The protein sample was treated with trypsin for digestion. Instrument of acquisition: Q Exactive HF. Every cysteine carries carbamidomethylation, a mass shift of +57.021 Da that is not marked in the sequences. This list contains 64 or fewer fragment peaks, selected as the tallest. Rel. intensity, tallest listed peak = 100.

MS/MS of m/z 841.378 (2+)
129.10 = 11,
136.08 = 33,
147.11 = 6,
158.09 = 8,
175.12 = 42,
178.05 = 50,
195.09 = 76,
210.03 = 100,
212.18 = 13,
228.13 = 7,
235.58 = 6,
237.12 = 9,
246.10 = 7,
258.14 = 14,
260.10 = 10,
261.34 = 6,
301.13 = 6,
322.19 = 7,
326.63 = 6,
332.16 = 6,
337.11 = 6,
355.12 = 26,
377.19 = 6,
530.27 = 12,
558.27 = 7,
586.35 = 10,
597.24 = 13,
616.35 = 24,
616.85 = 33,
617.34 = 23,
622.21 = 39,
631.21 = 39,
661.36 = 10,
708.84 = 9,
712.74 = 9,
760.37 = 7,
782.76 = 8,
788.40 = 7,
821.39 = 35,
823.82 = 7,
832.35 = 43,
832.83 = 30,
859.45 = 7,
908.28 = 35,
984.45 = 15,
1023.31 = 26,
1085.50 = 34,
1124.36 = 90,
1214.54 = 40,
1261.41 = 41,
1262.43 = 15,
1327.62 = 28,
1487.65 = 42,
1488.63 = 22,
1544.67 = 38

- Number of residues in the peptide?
  The peptide is 15 residues long.

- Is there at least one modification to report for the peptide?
  No, none.

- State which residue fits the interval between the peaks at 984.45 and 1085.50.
  The interval measures 101.05 and matches threonine (T), residue mass 101.05.

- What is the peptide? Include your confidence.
  HGCLETYCSATGVAR
Conf.: confident, 99%

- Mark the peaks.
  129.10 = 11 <n/a>,
136.08 = 33 <imm. Y>,
147.11 = 6 <n/a>,
158.09 = 8 <y1-NH3>,
175.12 = 42 <y1>,
178.05 = 50 <n/a>,
195.09 = 76 <b2>,
210.03 = 100 <n/a>,
212.18 = 13 <n/a>,
228.13 = 7 <GVA internal>,
235.58 = 6 <n/a>,
237.12 = 9 <n/a>,
246.10 = 7 <n/a>,
258.14 = 14 <TGV internal>,
260.10 = 10 <n/a>,
261.34 = 6 <n/a>,
301.13 = 6 <n/a>,
322.19 = 7 <n/a>,
326.63 = 6 <n/a>,
332.16 = 6 <n/a>,
337.11 = 6 <n/a>,
355.12 = 26 <b3>,
377.19 = 6 <n/a>,
530.27 = 12 <n/a>,
558.27 = 7 <n/a>,
586.35 = 10 <n/a>,
597.24 = 13 <b5>,
616.35 = 24 <n/a>,
616.85 = 33 <n/a>,
617.34 = 23 <n/a>,
622.21 = 39 <n/a>,
631.21 = 39 <n/a>,
661.36 = 10 <y7>,
708.84 = 9 <n/a>,
712.74 = 9 <n/a>,
760.37 = 7 <n/a>,
782.76 = 8 <n/a>,
788.40 = 7 <n/a>,
821.39 = 35 <y8>,
823.82 = 7 <n/a>,
832.35 = 43 <n/a>,
832.83 = 30 <n/a>,
859.45 = 7 <n/a>,
908.28 = 35 <n/a>,
984.45 = 15 <y9>,
1023.31 = 26 <n/a>,
1085.50 = 34 <y10>,
1124.36 = 90 <n/a>,
1214.54 = 40 <y11>,
1261.41 = 41 <n/a>,
1262.43 = 15 <n/a>,
1327.62 = 28 <y12>,
1487.65 = 42 <y13>,
1488.63 = 22 <n/a>,
1544.67 = 38 <y14>

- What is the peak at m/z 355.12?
  m/z 355.12 = b3; the first 3 residues (HGC), charge 1+.

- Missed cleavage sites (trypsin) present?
  No site was missed.